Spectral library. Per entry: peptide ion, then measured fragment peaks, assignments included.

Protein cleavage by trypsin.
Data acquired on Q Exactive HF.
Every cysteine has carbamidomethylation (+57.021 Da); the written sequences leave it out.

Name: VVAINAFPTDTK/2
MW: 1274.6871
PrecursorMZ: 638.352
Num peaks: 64
101.071 15
102.055 12
104.053 14
110.071 31
120.081 41 immonium F
127.086 7
129.102 47 y1-H2O+
130.086 19 y1-NH3+
136.076 46
143.118 21 internal-VA-CO
147.112 31 y1+
157.133 36 internal-AI-CO
158.092 8 internal-NA-CO
159.091 14
169.096 7
171.113 17 internal-VA
171.149 98 a2+
173.129 10
175.119 22
185.128 19 internal-AI
185.164 18
186.087 8 internal-NA
187.107 8
187.144 16
197.129 9
199.144 90 b2+
200.143 8
201.123 20
204.134 8
213.161 9
215.138 12
216.098 16
228.134 13 internal-IN
229.118 10
231.061 9
233.164 9
240.134 11
248.160 25 y2+
261.160 10
270.181 54 b3+
276.165 16
299.171 17 internal-AIN
314.134 16 internal-PTD
333.155 9 internal-NAF
346.087 22
363.185 8 y3+
370.208 12 internal-AINA
415.183 13 internal-PTDT
416.251 13
487.301 19
543.274 18 y5-H2O+
558.336 13
561.287 100 y5+
591.309 7
668.406 8
669.405 8
706.335 11
708.355 25 y6+
779.389 13 y7+
819.416 13
832.467 7
854.474 9
893.433 27 y8+
1077.557 13 y10+
Confidence in the match: very high

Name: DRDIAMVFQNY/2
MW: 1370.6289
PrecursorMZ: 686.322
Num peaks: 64
101.071 17 immonium Q
104.053 8 immonium M
120.081 100 immonium F
129.102 9
130.086 5
136.076 88 immonium Y
147.113 11
159.076 10
159.092 5
165.054 6
165.102 16
171.112 5
182.081 18 y1+
187.071 21
199.181 5
201.123 10
216.065 5
216.098 7
219.149 5 internal-VF-CO
226.082 7
237.086 10
243.108 8 internal-QN
244.092 5
247.144 5 internal-VF
249.160 41
250.118 7
255.108 4 b2-NH3+
260.196 6
262.071 17
276.134 24 internal-FQ
277.156 19
279.097 18 y2-NH3+
296.124 16 y2+
300.154 10 internal-DIA
344.123 10
373.152 5
374.133 5
387.153 7
389.145 6
391.159 7
406.170 9 y3-H2O+
426.270 5
444.281 63
554.256 7 b5-NH3+
559.307 8
564.298 11
571.283 18 b5+
663.366 8
672.395 9
674.329 20 a6+
702.323 59 b6+
773.396 50 a7+
778.391 6
801.390 67 b7+
858.470 17
920.464 26 a8+
948.461 23 b8+
965.485 6
982.484 14
1048.521 15 a9+
1073.561 8
1076.519 16 b9+
1095.568 10
1191.543 8
Confidence in the match: very high

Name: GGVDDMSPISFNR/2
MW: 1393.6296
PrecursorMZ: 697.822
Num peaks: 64
104.053 11 immonium M
110.071 5
120.081 12 immonium F
127.050 4
129.102 13 internal-GV-CO
136.076 12
147.112 5
157.096 6 internal-GV
169.097 6
175.119 18 y1+
183.149 7 internal-PI-CO
186.123 6 a3+
201.124 8 internal-IS
211.144 3 internal-PI
214.118 15 b3+
215.102 7 internal-VD
219.080 5 internal-MS
219.111 3
230.075 3
231.060 5 internal-DD
235.144 4
252.134 4
267.115 3
272.133 8 y2-NH3+
283.139 4
285.108 3
289.162 7 y2+
298.175 4 internal-SPI
301.148 3 a4+
311.137 4 b4-H2O+
327.094 6
329.145 12 b4+
330.127 7 internal-VDD
334.105 3 internal-DMS
345.103 5
362.099 3 internal-DDM
367.157 4
367.203 4 y6++
398.167 7
416.174 3 a5+
426.159 7 b5-H2O+
431.121 3
436.229 9 y3+
444.170 6 b5+
476.144 3
481.204 3
482.188 7
499.213 4
506.232 5 y4-NH3+
523.262 26 y4+
636.349 6 y5+
658.387 4
715.385 4 y6-H2O+
716.375 8 y6-NH3+
733.397 100 y6+
790.418 3
802.423 4 y7-H2O+
803.407 6 y7-NH3+
820.429 66 y7+
951.469 33 y8+
1066.494 22 y9+
1163.521 3 y10-H2O+
1164.507 3 y10-NH3+
1181.523 27 y10+
Confidence in the match: very high

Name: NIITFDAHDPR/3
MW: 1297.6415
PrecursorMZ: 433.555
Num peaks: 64
101.071 2
102.055 2
104.053 3
110.072 14 immonium H
115.087 2
120.081 28 immonium F
127.087 3
129.102 10
130.086 5
136.076 22
141.066 2
141.102 8
142.122 3
143.118 6
147.113 7
155.118 11
158.092 4 y1-NH3+
166.087 2
169.133 2
171.113 2
173.128 2
175.093 2
175.119 24 y1+
177.102 5
183.113 10
185.165 4
187.144 6 internal-IT-CO
197.128 3 internal-IT-H2O
199.180 2
200.139 43 a2+
201.126 3
204.134 2
209.105 3 internal-AH
210.723 2
215.139 4 internal-IT
221.128 9 internal-TF-CO
228.134 5 b2+
249.123 2 internal-TF
249.160 4
253.092 10 internal-HD
253.129 2
254.161 2 y2-H2O+
255.144 4 y2-NH3+
260.197 2
261.123 2
263.103 2 internal-FD
263.139 2
272.171 100 y2+
279.169 2
288.202 7
307.165 2
324.129 7 internal-DAH
364.149 3 internal-TFD
387.271 5
439.156 5 internal-DAHD
550.336 2
586.224 5
591.351 2
595.291 4 y5+
687.273 7
710.321 5 y6+
800.357 3
857.389 3 y7+
958.442 2 y8+
Confidence in the match: very high